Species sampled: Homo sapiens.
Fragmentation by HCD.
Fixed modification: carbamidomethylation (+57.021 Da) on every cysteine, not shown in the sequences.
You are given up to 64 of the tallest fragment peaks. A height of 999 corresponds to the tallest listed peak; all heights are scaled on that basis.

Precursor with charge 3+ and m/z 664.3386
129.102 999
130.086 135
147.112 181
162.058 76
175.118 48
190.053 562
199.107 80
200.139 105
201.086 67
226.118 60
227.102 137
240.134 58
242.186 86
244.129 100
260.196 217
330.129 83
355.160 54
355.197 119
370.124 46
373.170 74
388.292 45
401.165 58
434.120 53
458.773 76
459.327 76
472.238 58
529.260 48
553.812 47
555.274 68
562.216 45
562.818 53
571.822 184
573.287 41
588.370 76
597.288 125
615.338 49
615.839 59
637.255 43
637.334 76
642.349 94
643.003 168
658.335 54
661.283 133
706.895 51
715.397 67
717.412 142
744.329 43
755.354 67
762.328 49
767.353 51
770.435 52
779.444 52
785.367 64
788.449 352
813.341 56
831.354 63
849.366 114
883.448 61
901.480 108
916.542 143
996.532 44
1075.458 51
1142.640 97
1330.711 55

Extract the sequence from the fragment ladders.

Given a precursor m/z of 664.3386 and a charge of 3+, the neutral mass equals 1989.994 Da.

y series | from C-terminus | start H2O + H+ (19.018):
y1 147.112: +128.094 = K
y2 260.196: +113.084 = L/I
y3 388.292: +128.096 = K
y4 459.327: +71.035 = A
y5 588.370: +129.043 = E
y6 717.412: +129.042 = E
y7 788.449: +71.037 = A
y8 916.542: +128.093 = K
y10 1142.640: +226.098 = a gap consistent with E + P
y12 1330.711: +188.071 = a gap consistent with G + M, or S + T
Step from the final y ion to the whole peptide (MH+): 660.29 = a stretch that the mass alone does not identify

Starting from a proton (1.007), the b series reads from the N-terminus:
b1 190.053: +189.046 = M(+15.99) with the terminal +42.01
b3 434.120: +244.067 = a gap consistent with D + E
b4 562.216: +128.096 = K
b5 661.283: +99.067 = V
b6 762.328: +101.045 = T
b7 849.366: +87.038 = S
b9 1075.458: +226.092 = a gap consistent with E + P

Partial sequence: (ac)-M(ox)[244.067 Da]KVTS[226.092 Da]KAEEAKLK. L = Leu or Ile.

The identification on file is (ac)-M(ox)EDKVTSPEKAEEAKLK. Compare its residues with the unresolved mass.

244.067 = ED (calculated 244.070)
226.092 = PE (calculated 226.095)
The whole peptide comes to 1989.993 Da, against 1989.994 measured.

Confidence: 0.99
Ions assigned: 129.102 [y1-H2O], 130.086 [y1-NH3], 147.112 [y1], 162.058 [a1], 190.053 [b1], 199.107 [PE-CO internal], 200.139 [KA internal], 201.086 [AE internal], 227.102 [PE internal], 242.186 [y2-H2O], 244.129 [DK internal], 260.196 [y2], 330.129 [AEE internal], 355.160 [EDK-H2O internal], 355.197 [PEK internal], 370.124 [b3-CH4SO], 373.170 [EDK internal], 388.292 [y3], 401.165 [AEEA internal], 434.120 [b3], 458.773 [y8 2+], 459.327 [y4], 472.238 [EDKV internal], 555.274 [PEKAE internal], 562.216 [b4], 562.818 [y10-H2O 2+], 571.822 [y10 2+], 588.370 [y5], 597.288 [b5-CH4SO], 615.338 [y11 2+], 615.839 [y11 2+ isotope], 643.003 [p-CH4SO 3+], 658.335 [p-H2O 3+], 661.283 [b5], 715.397 [y13 2+], 717.412 [y6], 762.328 [b6], 770.435 [y7-H2O], 779.444 [y14 2+], 785.367 [b7-CH4SO], 788.449 [y7], 831.354 [b7-H2O], 849.366 [b7], 901.480 [y16 2+], 916.542 [y8], 1075.458 [b9], 1142.640 [y10], 1330.711 [y12]